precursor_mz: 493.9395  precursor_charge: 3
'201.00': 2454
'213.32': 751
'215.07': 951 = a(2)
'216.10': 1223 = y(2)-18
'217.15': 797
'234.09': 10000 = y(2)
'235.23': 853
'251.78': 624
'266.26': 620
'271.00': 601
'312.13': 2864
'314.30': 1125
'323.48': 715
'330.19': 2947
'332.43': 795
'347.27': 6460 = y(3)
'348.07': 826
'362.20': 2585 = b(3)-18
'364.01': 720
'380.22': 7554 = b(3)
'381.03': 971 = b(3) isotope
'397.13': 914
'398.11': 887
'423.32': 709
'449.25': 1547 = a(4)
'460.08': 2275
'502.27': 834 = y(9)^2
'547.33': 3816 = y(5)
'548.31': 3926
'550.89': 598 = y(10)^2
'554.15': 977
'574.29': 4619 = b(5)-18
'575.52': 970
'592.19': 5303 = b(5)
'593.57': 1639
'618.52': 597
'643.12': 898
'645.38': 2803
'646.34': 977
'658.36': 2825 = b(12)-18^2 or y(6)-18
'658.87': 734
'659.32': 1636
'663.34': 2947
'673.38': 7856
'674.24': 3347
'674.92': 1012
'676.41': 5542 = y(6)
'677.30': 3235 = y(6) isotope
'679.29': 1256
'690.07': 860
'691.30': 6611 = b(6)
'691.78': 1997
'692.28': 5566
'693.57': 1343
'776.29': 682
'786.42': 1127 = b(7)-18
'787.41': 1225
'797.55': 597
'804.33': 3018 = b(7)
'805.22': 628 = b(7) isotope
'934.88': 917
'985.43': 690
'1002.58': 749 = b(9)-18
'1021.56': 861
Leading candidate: ELHPDVLESIISK (prob. 99%)
Modifications: none
Elemental formula: C66H110N16O22
Calculated monoisotopic mass: 1478.7981 Da
Precursor error: -0.9 ppm
Share of listed intensity explained: 51%
Backbone bonds with an ion: 8 of 12
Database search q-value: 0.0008
Stretches of unproven order: E1-H3, S9-I10, S12-K13

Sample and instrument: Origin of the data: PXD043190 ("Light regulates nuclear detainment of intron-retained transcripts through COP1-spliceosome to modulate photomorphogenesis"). Species: Arabidopsis thaliana. Sample conditions: genotype: DCS5 overexpression (YFP tag); treatment: immunoprecipitation bait DCS5 (YFP tag). Enzymatic digestion was performed using trypsin. The instrument was Orbitrap Fusion, and the fragmentation method was HCD. Fragment tolerance: 0.5 m/z.